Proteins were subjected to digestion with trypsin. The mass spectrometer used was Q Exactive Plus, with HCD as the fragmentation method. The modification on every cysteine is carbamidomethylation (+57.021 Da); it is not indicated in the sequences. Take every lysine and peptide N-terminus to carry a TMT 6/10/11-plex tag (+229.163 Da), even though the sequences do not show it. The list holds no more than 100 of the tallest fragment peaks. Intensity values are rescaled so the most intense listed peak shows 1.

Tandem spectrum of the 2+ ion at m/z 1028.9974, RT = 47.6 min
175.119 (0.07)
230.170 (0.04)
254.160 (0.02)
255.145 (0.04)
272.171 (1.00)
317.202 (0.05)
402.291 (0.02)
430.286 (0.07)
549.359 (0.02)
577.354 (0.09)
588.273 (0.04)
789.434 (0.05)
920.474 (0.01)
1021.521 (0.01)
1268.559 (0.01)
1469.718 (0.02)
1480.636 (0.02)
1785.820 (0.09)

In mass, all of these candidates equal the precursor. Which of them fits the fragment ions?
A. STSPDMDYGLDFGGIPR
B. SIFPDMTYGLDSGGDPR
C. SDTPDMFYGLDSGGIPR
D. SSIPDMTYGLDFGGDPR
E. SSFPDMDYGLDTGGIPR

The answer is B.

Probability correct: 0.99
Annotation: y1 175.119; y2 272.171; y6 588.273; y12 1268.559; y14 1480.636; b1 317.202; b2 430.286; b3 577.354; b5 789.434; b6 920.474; b7 1021.521; b11 1469.718; b15 1785.820; y2-H2O 254.160; y2-NH3 255.145; a2 402.291; a3 549.359; cleaved tag 230.170